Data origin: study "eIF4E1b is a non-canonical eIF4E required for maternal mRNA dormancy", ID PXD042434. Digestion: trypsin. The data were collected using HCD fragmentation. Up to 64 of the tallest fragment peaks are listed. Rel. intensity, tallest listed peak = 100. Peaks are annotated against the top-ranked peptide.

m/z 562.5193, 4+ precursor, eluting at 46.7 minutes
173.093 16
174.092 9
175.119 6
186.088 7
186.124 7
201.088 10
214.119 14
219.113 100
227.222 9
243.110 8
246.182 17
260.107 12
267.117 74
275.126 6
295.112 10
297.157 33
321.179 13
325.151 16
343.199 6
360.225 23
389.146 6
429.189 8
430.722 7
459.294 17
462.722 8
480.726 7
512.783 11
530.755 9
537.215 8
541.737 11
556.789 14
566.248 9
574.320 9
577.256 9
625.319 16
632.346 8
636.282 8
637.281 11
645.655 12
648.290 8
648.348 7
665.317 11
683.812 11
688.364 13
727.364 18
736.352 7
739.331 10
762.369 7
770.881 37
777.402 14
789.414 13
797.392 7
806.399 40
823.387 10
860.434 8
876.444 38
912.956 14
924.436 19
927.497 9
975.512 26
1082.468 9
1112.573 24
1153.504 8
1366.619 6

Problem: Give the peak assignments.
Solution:
246.182  y2
360.225  y3
459.294  y4
574.320  y5
688.364  y6
789.414  y7
876.444  y8
975.512  y9
1112.573  y10
556.789  y10²⁺
625.319  y11²⁺
727.364  y13²⁺
770.881  y14²⁺
806.399  y15²⁺
912.956  y18²⁺
295.112  b2
537.215  b5
636.282  b6
343.199  y3-NH3
762.369  y14-NH3²⁺
797.392  y15-H2O²⁺
267.117  a2
186.088  int. QG
186.124  int. VN-CO
214.119  int. VN
243.110  int. QGG
260.107  int. MQ
275.126  int. HH
429.189  int. SGFH

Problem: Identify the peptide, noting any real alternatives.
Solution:
1. YMQGGVASGFHHVSTNDVNVK - firm

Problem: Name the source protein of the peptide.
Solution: Macrophage-capping protein (scinlb, A5PMZ3), residues 111 to 131.

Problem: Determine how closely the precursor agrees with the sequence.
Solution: The calculated m/z is 562.5207, so the error is -2.6 ppm.